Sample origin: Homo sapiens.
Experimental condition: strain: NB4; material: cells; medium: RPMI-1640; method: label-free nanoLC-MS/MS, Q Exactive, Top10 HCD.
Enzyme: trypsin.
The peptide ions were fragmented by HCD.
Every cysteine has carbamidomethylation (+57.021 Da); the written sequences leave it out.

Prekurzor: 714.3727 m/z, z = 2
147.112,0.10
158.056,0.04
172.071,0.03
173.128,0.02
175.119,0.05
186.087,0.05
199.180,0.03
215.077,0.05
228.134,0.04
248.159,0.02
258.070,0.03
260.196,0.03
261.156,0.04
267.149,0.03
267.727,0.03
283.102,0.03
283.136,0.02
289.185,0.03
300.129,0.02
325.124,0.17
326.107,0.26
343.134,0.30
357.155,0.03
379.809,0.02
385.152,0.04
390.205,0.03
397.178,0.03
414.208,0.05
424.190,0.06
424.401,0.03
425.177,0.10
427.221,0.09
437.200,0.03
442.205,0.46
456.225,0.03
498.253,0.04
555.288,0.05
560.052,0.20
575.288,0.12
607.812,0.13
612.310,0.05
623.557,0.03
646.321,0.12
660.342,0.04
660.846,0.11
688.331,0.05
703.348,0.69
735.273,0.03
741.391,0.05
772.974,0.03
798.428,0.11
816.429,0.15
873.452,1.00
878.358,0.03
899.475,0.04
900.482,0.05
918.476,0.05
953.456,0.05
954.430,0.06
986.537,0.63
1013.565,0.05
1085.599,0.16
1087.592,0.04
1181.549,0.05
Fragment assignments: y1+ 175.119; y3+ 390.205; y5+ 575.288; y6+ 646.321; y7+ 703.348; y8+ 816.429; y9+ 873.452; y10+ 986.537; y11+ 1085.599; b1+ 158.056; b2+ 215.077; b3+ 343.134; b4+ 442.205; b5+ 555.288; b6+ 612.310; y8-H2O+ 798.428; b3-H2O+ 325.124; b3-NH3+ 326.107; b4-H2O+ 424.190; b4-NH3+ 425.177; a4+ 414.208; internal GQ 186.087; internal QV 228.134
Best match: (carb)-NGQVIGIGAGQQSR
Estimated probability: 0.99
Modified residues: carbamylation on the N-terminus | Molecular formula: C57H98N22O21 | Calculated mass: 1426.7277 Da | Mass error: +2.2 ppm | Share of listed intensity explained: 71% | Cleavages seen: 11 of 13 | Source protein: Bifunctional purine biosynthesis protein ATIC (ATIC, P31939) | Protein positions: 438-451 | Species: Homo sapiens | Observed mass: 1426.731 Da | Stretches of unproven order: G10-Q11, Q12-S13